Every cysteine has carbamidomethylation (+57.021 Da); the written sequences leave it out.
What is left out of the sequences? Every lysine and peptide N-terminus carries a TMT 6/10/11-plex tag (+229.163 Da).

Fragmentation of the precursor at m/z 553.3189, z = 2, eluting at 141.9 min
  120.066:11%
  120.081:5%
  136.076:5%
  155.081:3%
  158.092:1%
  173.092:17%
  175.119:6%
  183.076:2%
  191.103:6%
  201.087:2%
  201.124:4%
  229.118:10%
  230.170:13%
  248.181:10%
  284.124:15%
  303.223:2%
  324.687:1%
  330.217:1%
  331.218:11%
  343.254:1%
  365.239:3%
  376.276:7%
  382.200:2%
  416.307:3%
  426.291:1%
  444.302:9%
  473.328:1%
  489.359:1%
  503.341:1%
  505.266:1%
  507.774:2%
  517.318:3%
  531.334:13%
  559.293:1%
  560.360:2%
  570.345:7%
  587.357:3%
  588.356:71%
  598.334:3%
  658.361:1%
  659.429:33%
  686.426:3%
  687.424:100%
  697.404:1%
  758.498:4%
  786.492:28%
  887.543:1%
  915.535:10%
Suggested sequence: TLSGVVEAT (99%)
PTMs: only the fixed ones
Elemental formula: C45[13C]4H85N10[15N]O17
Calculated monoisotopic mass: 1104.6229 Da
Intensity explained: 82%
Interpreted peaks: {"120.066": "y1", "173.092": "y2-H2O", "183.076": "internal EA-H2O", "191.103": "y2", "201.087": "internal EA", "201.124": "internal LS", "229.118": "internal VE", "230.170": "whole tag", "303.223": "a1", "331.218": "b1", "416.307": "a2", "426.291": "b2-H2O", "444.302": "b2", "503.341": "a3", "531.334": "b3", "560.360": "a4", "570.345": "b4-H2O", "588.356": "b4", "659.429": "a5", "687.424": "b5", "758.498": "a6", "786.492": "b6", "887.543": "a7", "915.535": "b7"}

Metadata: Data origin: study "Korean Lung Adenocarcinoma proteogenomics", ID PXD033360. The biological source of the sample is Homo sapiens. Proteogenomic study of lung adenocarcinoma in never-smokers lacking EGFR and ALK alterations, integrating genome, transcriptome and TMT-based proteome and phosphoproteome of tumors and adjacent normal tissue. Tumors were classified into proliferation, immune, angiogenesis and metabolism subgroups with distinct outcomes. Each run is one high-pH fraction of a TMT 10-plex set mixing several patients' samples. The sample: material: lung tissue; clinical group: never-smoker lung adenocarcinoma without EGFR or ALK alteration; extract: tryptic peptides, high-pH reversed-phase fraction, global proteome; fraction: 12. Peptides were generated by digestion with trypsin. MS instrument: Q Exactive | fragmentation: HCD.